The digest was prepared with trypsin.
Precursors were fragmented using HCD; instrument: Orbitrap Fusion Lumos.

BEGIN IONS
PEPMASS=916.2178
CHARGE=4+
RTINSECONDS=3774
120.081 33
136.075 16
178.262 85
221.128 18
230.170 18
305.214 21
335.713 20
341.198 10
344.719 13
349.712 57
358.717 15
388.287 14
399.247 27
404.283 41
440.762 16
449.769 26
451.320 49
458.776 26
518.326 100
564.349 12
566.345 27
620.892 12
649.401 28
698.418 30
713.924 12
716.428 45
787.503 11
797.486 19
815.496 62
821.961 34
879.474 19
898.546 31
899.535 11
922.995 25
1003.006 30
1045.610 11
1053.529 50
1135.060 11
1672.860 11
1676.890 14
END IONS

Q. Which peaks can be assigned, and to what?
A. 120.081 is F immonium, 136.075 is Y immonium, 305.214 is whole tag, 404.283 is b1, 451.320 is y1, 518.326 is b2, 564.349 is y4 2+, 566.345 is y2, 620.892 is y5 2+, 649.401 is y6 2+, 698.418 is b4-H2O, 713.924 is y7 2+, 716.428 is b4, 787.503 is a5, 797.486 is b5-H2O, 815.496 is b5, 821.961 is y9 2+, 879.474 is y10 2+, 922.995 is y11 2+, 1003.006 is y12 2+, 1053.529 is y13 2+, 1135.060 is y14 2+

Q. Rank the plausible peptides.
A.
1. (+304.21)-VNPTVTFSENYTC(+57.02)SDSEEGLEK(+304.21)DK(+304.21) (99%)

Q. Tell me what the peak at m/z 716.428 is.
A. Assignment for m/z 716.428: b4, i.e. the first 4 residues (VNPT), charge 1+.